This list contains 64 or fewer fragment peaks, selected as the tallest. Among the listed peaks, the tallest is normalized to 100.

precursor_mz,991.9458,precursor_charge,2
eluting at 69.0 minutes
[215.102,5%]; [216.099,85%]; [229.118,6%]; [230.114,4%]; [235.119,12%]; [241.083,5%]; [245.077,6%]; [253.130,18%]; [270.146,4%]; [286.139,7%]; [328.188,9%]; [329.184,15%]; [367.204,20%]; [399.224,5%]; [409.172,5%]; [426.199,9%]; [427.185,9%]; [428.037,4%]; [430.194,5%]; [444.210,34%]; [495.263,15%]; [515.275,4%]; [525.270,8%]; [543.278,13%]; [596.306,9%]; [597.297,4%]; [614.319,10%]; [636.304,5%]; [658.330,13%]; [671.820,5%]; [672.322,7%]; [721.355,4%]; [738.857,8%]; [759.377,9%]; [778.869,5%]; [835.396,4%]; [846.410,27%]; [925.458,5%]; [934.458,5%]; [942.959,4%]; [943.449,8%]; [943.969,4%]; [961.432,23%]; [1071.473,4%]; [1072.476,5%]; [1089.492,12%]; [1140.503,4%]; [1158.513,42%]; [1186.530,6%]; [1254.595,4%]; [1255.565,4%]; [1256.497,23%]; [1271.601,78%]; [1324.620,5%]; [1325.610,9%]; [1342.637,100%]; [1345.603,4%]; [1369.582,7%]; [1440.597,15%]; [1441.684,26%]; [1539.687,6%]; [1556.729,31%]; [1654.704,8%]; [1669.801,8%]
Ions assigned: 1342.637 y12-H3PO4, 216.099 b2, 1271.601 y11-H3PO4, 1158.513 y10-H3PO4, 444.210 b4, 1556.729 y14-H3PO4, 846.410 y7, 1441.684 y13-H3PO4, 1256.497 y10, 961.432 y8, 367.204 y3, 495.263 y4, 329.184 b3, 1440.597 y12, 543.278 b5, 658.330 y5, 1089.492 y9, 614.319 b6, 759.377 y6, 596.306 b6-H2O, 427.185 b4-NH3, 328.188 int. IDV, 426.199 b4-H2O, 1669.801 y15-H3PO4, 1654.704 y14, 525.270 b5-H2O, 286.139 int. DVA, 1369.582 y11, 672.322 y12-H3PO4++ iso1, 1539.687 y13, 229.118 int. ID, 636.304 y11-H3PO4++, 399.224 int. IDVA, 215.102 int. DV, 778.869 y14-H3PO4++, 1072.476 y9-NH3, 671.820 y12-H3PO4++, 721.355 y13-H3PO4++, 597.297 b6-NH3, 835.396 y15-H3PO4++, 1071.473 y9-H2O, 942.959 p-H3PO4++
Putative peptide: SQIDVALS(+79.97)QDSTYQGER(+6.02) (0.99)
Modifications: phosphorylation on S8 and a heavy SILAC label on R17 | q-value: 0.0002 | Order not fixed by the main ion series: S1-Q2, G15-R17

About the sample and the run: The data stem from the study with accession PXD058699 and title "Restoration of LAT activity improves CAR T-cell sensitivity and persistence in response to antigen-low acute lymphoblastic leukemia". Sample: Homo sapiens. SDS/TCEP lysis, SP3 digestion with Lys-C/trypsin, TiO2 then Fe-NTA phosphopeptide enrichment, high-pH C18 fractionation into 12 concatenated fractions; SILAC (light/medium/heavy) analysed on Q Exactive HF-X. enzyme=trypsin. How were the spectra acquired? On Q Exactive HF-X, using HCD.